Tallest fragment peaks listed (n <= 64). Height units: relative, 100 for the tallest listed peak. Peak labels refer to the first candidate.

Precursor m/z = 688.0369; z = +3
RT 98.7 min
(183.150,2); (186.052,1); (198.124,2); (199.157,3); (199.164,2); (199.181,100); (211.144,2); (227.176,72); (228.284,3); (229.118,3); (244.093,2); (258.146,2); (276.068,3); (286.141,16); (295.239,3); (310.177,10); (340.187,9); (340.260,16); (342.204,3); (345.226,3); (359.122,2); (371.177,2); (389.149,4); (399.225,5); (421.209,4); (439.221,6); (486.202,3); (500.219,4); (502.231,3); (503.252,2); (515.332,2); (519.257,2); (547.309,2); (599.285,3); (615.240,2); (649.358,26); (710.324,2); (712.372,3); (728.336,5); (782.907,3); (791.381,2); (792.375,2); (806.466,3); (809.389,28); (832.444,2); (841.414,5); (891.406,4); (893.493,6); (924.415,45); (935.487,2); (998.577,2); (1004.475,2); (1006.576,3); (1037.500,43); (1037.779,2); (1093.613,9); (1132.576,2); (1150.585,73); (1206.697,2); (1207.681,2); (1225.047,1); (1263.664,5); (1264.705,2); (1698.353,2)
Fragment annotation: 345.226 y3 | 515.332 y5 | 806.466 y8 | 893.493 y9 | 1006.576 y10 | 1093.613 y11 | 547.309 y11++ | 1206.697 y12 | 782.907 y15++ | 832.444 y16++ | 286.141 b2 | 399.225 b3 | 935.487 b18-H2O++ | 258.146 a2
Sequence: [+57.0215]-IDLVDDQISLSGPHGIIGR [outside chance] / ID[+57.0215]LVDDQISLSGPHGIIGR [outside chance]
The fragments leave the site open.

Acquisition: The sample is from Bombyx mori. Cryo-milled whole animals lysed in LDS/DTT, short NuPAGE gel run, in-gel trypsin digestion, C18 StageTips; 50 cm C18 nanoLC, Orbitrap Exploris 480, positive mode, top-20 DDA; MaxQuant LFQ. Recorded for this sample: material: whole animal; time: pupa, day 3 post-pupation; stage: pupa. The enzyme used for digestion was trypsin. Spectra were acquired by HCD fragmentation; the instrument was Orbitrap Exploris 480.